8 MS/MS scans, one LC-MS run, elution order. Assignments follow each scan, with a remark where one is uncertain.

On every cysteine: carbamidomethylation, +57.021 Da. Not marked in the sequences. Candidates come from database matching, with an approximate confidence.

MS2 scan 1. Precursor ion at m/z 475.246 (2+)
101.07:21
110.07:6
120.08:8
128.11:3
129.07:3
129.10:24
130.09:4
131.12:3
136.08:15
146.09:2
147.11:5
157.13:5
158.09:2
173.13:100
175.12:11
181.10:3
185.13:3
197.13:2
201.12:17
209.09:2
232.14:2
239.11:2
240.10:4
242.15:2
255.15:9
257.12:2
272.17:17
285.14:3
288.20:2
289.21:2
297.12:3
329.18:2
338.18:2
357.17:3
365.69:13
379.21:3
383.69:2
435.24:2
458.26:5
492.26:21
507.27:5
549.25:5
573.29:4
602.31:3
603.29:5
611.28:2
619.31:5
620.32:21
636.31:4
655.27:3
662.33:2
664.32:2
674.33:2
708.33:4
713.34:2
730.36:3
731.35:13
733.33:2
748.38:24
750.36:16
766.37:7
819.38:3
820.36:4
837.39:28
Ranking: {"SLQQGYPR picked at isotope +1": 0.90}
Formula: C41H65N13O13; Matched intensity: 56%; Protein: Myrosinase 1-like (A0A8R2C5V9); Protein's organism: Bombyx mori
Identified fragments: 101.07 imm(Q), 136.08 imm(Y), 158.09 y1-NH3, 173.13 a2, 175.12 y1, 201.12 b2, 242.15 LQ internal, 255.15 y2-NH3, 272.17 y2, 329.18 b3, 435.24 y3, 492.26 y4, 603.29 y5-NH3, 620.32 y5, 731.35 y6-NH3, 748.38 y6

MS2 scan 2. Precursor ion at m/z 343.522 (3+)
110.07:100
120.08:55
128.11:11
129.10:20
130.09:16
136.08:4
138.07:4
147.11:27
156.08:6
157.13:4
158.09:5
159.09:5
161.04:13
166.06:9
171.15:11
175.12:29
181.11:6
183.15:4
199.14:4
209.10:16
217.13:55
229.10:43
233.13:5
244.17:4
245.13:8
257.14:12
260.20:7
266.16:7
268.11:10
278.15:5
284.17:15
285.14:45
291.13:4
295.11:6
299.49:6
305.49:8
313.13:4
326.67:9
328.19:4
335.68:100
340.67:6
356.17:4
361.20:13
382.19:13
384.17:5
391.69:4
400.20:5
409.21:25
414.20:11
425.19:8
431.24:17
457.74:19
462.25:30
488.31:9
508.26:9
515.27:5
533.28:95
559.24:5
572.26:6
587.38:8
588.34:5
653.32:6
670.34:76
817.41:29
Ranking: {"IPFHATWR picked at isotope +1": 0.99}
Formula: C50H70N14O10; Matched intensity: 69%
Identified fragments: 110.07 imm(H), 120.08 imm(F), 158.09 y1-NH3, 159.09 imm(W), 175.12 y1, 181.11 HA-CO internal, 183.15 a2, 209.10 HA internal, 217.13 PF-CO internal, 245.13 PF internal, 257.14 FH-CO internal, 285.14 FH internal, 305.49 y7^3, 326.67 y5-H2O^2, 335.68 y5^2, 356.17 FHA internal, 361.20 y2, 382.19 PFH internal, 400.20 y6-H2O^2, 409.21 y6^2, 457.74 y7^2, 462.25 y3, 533.28 y4, 653.32 y5-NH3, 670.34 y5, 817.41 y6

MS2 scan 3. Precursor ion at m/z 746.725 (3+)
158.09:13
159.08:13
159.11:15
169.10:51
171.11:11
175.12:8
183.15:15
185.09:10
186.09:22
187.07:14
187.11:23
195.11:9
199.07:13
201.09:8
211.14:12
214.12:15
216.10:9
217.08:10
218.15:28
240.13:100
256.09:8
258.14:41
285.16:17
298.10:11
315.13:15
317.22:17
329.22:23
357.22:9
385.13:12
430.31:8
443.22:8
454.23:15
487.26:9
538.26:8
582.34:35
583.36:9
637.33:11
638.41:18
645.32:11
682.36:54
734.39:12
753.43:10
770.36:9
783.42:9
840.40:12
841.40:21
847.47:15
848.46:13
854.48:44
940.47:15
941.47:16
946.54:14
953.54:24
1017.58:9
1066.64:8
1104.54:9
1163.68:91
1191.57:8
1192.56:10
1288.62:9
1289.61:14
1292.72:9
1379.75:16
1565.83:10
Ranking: {"VSAVNAEGESEPLVTDHAIVAK picked at isotope +2": 0.99}
Formula: C96H158N26O35; Matched intensity: 69%
Identified fragments: 158.09 NA-CO internal, 159.08 SA internal, 159.11 y3^2, 169.10 b2-H2O, 171.11 AV internal, 183.15 PL-CO internal, 186.09 NA internal, 187.07 EG internal, 187.11 b2, 199.07 ES-H2O internal, 201.09 AE internal, 211.14 PL internal, 214.12 VN internal, 217.08 ES internal, 218.15 y2, 240.13 b3-H2O, 258.14 b3, 285.16 AVN internal, 315.13 NAE internal, 317.22 y3, 329.22 a4, 357.22 b4, 430.31 y4, 454.23 b5-NH3, 582.34 y11^2, 638.41 y6, 753.43 y7, 783.42 y15^2, 854.48 y8, 940.47 y18^2, 953.54 y9, 1066.64 y10, 1163.68 y11, 1292.72 y12, 1379.75 y13, 1565.83 y15

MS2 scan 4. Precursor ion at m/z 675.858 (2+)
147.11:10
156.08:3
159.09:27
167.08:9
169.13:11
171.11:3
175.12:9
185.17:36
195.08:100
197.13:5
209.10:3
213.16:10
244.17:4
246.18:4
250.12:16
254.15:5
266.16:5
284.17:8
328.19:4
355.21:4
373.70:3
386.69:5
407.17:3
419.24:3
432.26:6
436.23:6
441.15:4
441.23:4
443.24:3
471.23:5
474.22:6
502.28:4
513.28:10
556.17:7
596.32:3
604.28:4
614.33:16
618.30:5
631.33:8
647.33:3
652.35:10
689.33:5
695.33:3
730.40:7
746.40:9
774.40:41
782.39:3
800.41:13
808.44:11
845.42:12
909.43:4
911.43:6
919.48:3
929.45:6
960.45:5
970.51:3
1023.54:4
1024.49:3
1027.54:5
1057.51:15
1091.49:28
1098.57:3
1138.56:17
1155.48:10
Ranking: {"LVN(+0.98)SQGVGYWVK": 0.99}
Formula: C63H95N15O18; Matched intensity: 24%
Identified fragments: 147.11 y1, 159.09 imm(W), 185.17 a2, 213.16 b2, 246.18 y2, 328.19 b3, 407.17 GYW internal, 432.26 y3, 652.35 y5, 808.44 y7, 1023.54 y9, 1138.56 y10

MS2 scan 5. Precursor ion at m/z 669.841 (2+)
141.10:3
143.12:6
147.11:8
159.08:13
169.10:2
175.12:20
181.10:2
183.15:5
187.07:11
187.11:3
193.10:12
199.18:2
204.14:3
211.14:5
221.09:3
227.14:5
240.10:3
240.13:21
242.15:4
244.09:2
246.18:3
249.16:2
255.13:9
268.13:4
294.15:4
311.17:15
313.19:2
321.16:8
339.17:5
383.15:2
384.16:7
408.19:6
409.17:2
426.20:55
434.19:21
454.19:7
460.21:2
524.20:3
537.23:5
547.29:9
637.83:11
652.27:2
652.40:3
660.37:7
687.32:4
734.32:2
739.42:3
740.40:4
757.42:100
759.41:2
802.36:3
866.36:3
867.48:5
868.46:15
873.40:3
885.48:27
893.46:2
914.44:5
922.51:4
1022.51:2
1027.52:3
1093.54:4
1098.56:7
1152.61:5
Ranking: {"DAN(-17.03)GIQPLIGSDR": 0.70}
Identified fragments: 159.08 a2, 175.12 y1, 183.15 PL-CO internal, 187.07 b2, 211.14 PL internal, 242.15 IQ internal, 268.13 N(-17.03)GI internal, 339.17 AN(-17.03)GI internal, 426.20 a5, 454.19 b5, 547.29 y5, 660.37 y6, 739.42 y7-H2O, 740.40 y7-NH3, 757.42 y7, 868.46 y8-NH3, 885.48 y8, 1152.61 y11

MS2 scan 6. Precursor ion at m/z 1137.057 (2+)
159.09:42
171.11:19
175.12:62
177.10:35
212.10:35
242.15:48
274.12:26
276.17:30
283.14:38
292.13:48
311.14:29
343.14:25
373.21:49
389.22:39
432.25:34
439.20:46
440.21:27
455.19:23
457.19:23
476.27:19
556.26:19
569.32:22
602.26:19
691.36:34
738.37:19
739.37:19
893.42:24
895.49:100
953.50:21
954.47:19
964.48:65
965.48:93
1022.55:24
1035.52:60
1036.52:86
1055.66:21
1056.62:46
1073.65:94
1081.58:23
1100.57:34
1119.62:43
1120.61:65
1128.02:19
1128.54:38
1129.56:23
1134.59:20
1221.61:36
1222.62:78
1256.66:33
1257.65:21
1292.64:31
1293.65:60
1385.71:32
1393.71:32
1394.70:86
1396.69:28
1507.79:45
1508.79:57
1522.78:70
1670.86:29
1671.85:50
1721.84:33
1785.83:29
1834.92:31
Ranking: {"FYQYYLTASVAPELGYETR picked at isotope +2": 0.99}
Formula: C107H151N23O32; Matched intensity: 36%
Identified fragments: 175.12 y1, 276.17 y2, 283.14 a2, 311.14 b2, 439.20 b3, 602.26 b4, 738.37 y6, 739.37 y6 isotope, 964.48 y8, 965.48 y8 isotope, 1035.52 y9, 1036.52 y9 isotope, 1134.59 y10, 1221.61 y11, 1222.62 y11 isotope, 1292.64 y12, 1293.65 y12 isotope, 1393.71 y13, 1394.70 y13 isotope

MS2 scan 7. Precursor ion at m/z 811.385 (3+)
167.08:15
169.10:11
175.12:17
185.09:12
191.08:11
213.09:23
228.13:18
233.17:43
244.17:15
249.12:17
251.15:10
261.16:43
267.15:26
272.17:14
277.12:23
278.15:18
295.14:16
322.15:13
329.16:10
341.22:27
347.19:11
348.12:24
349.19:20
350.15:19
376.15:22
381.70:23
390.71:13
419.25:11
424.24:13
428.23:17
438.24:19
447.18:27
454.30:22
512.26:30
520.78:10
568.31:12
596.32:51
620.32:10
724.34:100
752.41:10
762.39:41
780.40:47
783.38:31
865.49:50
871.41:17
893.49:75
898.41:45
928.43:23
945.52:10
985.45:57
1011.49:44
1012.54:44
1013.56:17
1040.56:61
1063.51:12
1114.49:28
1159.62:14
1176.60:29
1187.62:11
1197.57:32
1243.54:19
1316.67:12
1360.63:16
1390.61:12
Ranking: {"GRDVPAPSIFFEEGGFPDYAMK picked at isotope +2": 0.99}
Formula: C112H160N26O33S; Matched intensity: 64%
Identified fragments: 167.08 PS-H2O internal, 169.10 PA internal, 185.09 PS internal, 213.09 PD internal, 233.17 IF-CO internal, 249.12 FE-CO internal, 261.16 IF internal, 267.15 FF-CO internal, 277.12 FE internal, 278.15 y2, 295.14 FF internal, 329.16 b3, 347.19 b7^2, 349.19 y3, 376.15 PDY internal, 381.70 b8-H2O^2, 390.71 b8^2, 428.23 b4, 438.24 b9-H2O^2, 512.26 y4, 520.78 b10^2, 596.32 b6, 724.34 y6, 762.39 b8-H2O, 780.40 b8, 865.49 a9, 871.41 y7, 893.49 b9, 928.43 y8, 985.45 y9, 1040.56 b10, 1114.49 y10, 1187.62 b11, 1243.54 y11, 1316.67 b12, 1390.61 y12

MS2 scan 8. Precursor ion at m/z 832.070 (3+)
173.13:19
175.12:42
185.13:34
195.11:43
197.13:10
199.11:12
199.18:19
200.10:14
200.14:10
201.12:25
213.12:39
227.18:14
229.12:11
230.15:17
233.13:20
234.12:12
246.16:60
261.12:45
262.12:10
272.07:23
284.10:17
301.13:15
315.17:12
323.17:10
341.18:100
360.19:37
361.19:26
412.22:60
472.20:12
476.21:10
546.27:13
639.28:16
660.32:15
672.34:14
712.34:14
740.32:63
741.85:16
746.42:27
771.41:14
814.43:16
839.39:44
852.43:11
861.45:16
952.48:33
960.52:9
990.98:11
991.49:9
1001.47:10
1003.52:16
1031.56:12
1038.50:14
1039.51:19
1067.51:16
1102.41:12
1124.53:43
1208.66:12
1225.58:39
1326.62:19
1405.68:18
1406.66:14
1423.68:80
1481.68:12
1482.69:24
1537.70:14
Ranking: {"(+42.01)-VAQAPYVWNPTTGDLVTYDDAR": 0.90}
Formula: C112H164N28O37; Matched intensity: 73%
Identified fragments: 173.13 VT-CO internal, 175.12 y1, 185.13 a2, 195.11 b2-H2O, 199.11 PT internal, 200.10 AQ internal, 201.12 VT internal, 213.12 b2, 229.12 DL internal, 233.13 PY-CO internal, 246.16 y2, 261.12 PY internal, 301.13 WN internal, 323.17 b3-H2O, 341.18 b3, 360.19 PYV internal, 361.19 y3, 412.22 b4, 472.20 PTTGD internal, 476.21 y4, 546.27 PYVW internal, 639.28 y5, 660.32 PYVWN internal, 672.34 b6, 712.34 y13^2, 740.32 y6, 771.41 b7, 839.39 y7, 952.48 y8, 1067.51 y9, 1124.53 y10, 1225.58 y11, 1326.62 y12, 1405.68 y13-H2O, 1406.66 y13-NH3, 1423.68 y13

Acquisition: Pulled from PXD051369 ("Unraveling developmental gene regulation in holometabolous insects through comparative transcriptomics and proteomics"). The sample originates from Bombyx mori. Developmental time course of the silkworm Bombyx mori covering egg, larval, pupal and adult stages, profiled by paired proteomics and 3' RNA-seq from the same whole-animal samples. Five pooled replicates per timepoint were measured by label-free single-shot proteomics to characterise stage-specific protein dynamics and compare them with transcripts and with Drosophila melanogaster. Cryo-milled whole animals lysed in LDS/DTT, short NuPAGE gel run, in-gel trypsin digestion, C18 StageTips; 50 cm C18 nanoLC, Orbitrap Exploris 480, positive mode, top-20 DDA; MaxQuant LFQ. Experimental condition: material: whole animal; time: pupa, day 3 post-pupation; stage: pupa. Cleavage enzyme: trypsin. Which instrument and fragmentation? Orbitrap Exploris 480 and HCD.